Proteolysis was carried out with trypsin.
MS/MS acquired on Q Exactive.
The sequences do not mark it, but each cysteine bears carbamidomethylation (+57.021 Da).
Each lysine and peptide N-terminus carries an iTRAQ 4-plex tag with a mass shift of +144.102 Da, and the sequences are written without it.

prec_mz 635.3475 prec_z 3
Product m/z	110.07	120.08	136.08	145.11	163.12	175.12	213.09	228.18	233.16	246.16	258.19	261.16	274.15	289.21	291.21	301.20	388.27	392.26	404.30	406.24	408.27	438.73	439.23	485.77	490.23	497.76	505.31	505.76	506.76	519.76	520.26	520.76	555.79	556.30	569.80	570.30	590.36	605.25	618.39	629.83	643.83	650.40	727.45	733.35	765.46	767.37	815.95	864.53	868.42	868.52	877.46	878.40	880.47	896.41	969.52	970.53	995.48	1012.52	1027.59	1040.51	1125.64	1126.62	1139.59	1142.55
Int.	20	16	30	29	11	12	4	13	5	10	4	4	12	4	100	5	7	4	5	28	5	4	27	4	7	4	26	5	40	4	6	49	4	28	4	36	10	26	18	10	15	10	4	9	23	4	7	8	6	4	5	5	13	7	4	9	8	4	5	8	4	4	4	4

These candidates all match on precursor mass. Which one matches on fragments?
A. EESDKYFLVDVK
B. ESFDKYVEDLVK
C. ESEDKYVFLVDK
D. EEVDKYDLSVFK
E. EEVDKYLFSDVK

Answer C: ESEDKYVFLVDK. How many b and y ions match? 13 for A, 5 for B, 19 for C, 3 for D and 4 for E.

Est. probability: 99%
Explained peaks: y1 = 291.21, y2 = 406.24, y3 = 505.31, y4 = 618.39, y5 = 765.46, y6 = 864.53, y7 = 1027.59, y8²⁺ = 650.40, y11²⁺ = 815.95, b1 = 274.15, b3 = 490.23, b4 = 605.25, b5 = 877.46, b5²⁺ = 439.23, b6 = 1040.51, b6²⁺ = 520.76, b7 = 1139.59, b7²⁺ = 570.30, b8²⁺ = 643.83, a1 = 246.16, a6 = 1012.52, internal FL-CO = 233.16, internal FL = 261.16, imm. F = 120.08, imm. Y = 136.08, whole tag = 145.11